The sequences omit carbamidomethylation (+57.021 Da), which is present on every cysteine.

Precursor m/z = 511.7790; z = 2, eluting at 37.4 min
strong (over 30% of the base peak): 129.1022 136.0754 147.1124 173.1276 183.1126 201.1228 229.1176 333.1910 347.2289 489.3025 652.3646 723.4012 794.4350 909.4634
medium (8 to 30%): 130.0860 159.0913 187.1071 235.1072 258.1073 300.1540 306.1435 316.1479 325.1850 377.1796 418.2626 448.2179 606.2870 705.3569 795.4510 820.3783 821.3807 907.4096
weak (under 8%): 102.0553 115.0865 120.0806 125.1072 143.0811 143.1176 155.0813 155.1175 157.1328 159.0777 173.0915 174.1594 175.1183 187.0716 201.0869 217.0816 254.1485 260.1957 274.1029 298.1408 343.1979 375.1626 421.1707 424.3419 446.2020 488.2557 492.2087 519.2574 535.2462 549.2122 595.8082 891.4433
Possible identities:
1) IDAAYAASLK [0.99]
Modifications: none; Chemical formula: C46H75N11O15; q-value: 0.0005; Neutral mass: 1021.543 Da; Order taken from the database: none
Annotation: 115.0865 internal AA-CO; 129.1022 y1-H2O; 130.0860 y1-NH3; 136.0754 immonium Y; 143.0811 internal AA; 147.1124 y1; 159.0777 internal AS; 187.0716 internal DA; 201.1228 a2; 229.1176 b2; 235.1072 internal AY; 258.1073 internal DAA; 260.1957 y2; 300.1540 b3; 306.1435 internal AAY; 343.1979 internal AASL; 347.2289 y3; 377.1796 internal AAYA; 418.2626 y4; 421.1707 internal DAAY; 489.3025 y5; 652.3646 y6; 723.4012 y7; 794.4350 y8; 909.4634 y9

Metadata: The sample was digested using trypsin. The experiment used Q Exactive as its mass spectrometer.